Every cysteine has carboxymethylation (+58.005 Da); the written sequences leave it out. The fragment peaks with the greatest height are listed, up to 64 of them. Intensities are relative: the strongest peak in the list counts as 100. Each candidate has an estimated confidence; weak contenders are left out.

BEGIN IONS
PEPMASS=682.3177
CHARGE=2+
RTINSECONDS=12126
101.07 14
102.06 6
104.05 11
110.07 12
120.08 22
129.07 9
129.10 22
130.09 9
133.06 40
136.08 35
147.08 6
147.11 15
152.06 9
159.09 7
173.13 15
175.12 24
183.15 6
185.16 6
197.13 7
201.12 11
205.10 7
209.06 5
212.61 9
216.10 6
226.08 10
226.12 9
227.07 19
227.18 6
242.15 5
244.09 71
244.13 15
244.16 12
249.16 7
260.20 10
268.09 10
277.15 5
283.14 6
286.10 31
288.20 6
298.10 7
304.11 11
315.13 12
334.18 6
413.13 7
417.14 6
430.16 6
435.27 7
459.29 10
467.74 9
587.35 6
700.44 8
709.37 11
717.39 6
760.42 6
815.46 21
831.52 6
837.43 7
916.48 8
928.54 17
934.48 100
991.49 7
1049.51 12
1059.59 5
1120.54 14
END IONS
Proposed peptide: DQADPQCLFLR [99%]
Bond coverage: 8 of 10
Fragment assignments:
- imm Q, 101.07
- imm F, 120.08
- y1, 175.12
- a2, 216.10
- b2-H2O, 226.08
- internal PQ, 226.12
- b2-NH3, 227.07
- b2, 244.09
- y2, 288.20
- b3-NH3, 298.10
- b3, 315.13
- b4-NH3, 413.13
- b4, 430.16
- y3, 435.27
- y7++, 467.74
- y5, 709.37
- y6, 837.43
- y7, 934.48
- y8, 1049.51
- y9, 1120.54

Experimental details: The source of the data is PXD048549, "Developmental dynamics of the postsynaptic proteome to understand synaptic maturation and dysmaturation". The study's record names Callithrix jacchus and Mus musculus. Recorded for this sample: health: normal; time: adult; extract: postsynaptic density fraction. Proteolysis was carried out with trypsin. The instrument was Q Exactive HF-X, and the fragmentation method was HCD.